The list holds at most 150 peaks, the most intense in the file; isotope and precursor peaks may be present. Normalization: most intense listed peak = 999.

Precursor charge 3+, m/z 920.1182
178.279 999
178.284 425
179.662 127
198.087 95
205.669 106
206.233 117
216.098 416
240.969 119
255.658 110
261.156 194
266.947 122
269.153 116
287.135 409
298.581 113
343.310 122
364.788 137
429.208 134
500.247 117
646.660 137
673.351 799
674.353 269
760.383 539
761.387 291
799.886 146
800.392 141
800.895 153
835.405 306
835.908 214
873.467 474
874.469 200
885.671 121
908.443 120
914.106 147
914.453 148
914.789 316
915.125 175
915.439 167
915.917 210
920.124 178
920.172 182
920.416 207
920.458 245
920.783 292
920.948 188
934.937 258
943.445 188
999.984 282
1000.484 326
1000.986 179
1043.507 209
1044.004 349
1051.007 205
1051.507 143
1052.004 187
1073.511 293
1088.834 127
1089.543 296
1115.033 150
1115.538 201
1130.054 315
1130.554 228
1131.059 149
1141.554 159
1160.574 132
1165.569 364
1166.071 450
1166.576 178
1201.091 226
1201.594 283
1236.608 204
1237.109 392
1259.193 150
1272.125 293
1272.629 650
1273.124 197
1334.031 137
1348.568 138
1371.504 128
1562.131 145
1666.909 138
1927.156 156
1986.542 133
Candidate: SQAAAALEAEQAKAEEASELSPESVNK
Assignment confidence: firm
Mods: none | Chemical formula: C114H188N32O47 | Explained intensity: 61% | From protein: PTS system mannitol-specific EIICB component (mtlA, P42956) | Residues: 365-391 | Species: Bacillus subtilis | Precursor neutral mass: 2757.333 Da
Assignments: y6 673.351 | y25^2+ 13C 1272.629 | y7 760.383 | y8 873.467 | y22^2+ 13C 1166.071 | b2 216.098 | b3 287.135 | y24^2+ 13C 1237.109 | y22^2+ 1165.569 | b21^2+ 13C 1044.004 | b20^2+ 13C 1000.484 | y21^2+ 1130.054 | b17^2+ 835.405 | y10 1089.543 | y20^2+ 1073.511 | y25^2+ 1272.125 | y7 13C 761.387 | y23^2+ 13C 1201.594 | b20^2+ 999.984 | y6 13C 674.353 | b19-17^2+ 934.937 | y21^2+ 13C 1130.554 | y23^2+ 1201.091 | b17^2+ 13C 835.908 | b21^2+ 1043.507 | y24^2+ 1236.608 | y8 13C 874.469 | y25^2+ 13C2 1273.124 | y2 261.156 | b19^2+ 943.445 | b20^2+ 13C2 1000.986 | y22^2+ 13C2 1166.576 | b12 1141.554 | y15-17^2+ 800.895 | y21^2+ 13C2 1131.059 | parent-18^3+ 914.106 | b16^2+ 799.886 | b16^2+ 13C 800.392 | b5 429.208 | y11 1160.574 | b6 500.247 | b2-18 198.087

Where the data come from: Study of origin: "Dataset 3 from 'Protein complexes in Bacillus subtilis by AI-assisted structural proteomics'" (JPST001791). The biological material was derived from Bacillus subtilis subsp. subtilis str. 168. Recorded for this sample: strain: 168; material: cells, soluble proteome; treatment: in-cell crosslinking with DSSO; extract: crosslinked peptides enriched by cation exchange and size exclusion chromatography. The protease here was trypsin. The measurements were made on Orbitrap Fusion Lumos.